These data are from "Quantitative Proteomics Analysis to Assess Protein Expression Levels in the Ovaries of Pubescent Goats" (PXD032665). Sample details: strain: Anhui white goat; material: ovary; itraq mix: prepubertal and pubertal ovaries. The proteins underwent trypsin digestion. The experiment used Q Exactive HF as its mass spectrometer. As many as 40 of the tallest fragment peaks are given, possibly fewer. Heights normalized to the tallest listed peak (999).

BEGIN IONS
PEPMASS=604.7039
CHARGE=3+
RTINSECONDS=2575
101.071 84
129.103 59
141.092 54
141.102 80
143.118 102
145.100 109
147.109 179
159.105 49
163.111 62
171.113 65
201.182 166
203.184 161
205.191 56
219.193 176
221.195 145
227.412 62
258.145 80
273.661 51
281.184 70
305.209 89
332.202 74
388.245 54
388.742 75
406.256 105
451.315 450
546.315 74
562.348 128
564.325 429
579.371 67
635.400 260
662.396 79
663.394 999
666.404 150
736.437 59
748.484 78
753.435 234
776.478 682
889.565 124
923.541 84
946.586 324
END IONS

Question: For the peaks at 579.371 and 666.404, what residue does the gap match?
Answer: Between the peaks lies a gap of 87.033, matching serine (S), for which the residue mass is 87.032.

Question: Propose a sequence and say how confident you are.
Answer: [iTRAQ8plex]-TTGVLLGISSQK[iTRAQ8plex]
Reliability: 0.99

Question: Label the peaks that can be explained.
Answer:
- imm. Q, 101.071
- int(LG-CO), 143.118
- int(LG), 171.113
- int(TGV), 258.145
- whole tag, 305.209
- b1, 406.256
- y1, 451.315
- b3-H2O, 546.315
- y2-NH3, 562.348
- b3, 564.325
- y2, 579.371
- a4, 635.400
- b4, 663.394
- y3, 666.404
- a5, 748.484
- y4, 753.435
- b5, 776.478
- b6, 889.565
- y6, 923.541
- b7, 946.586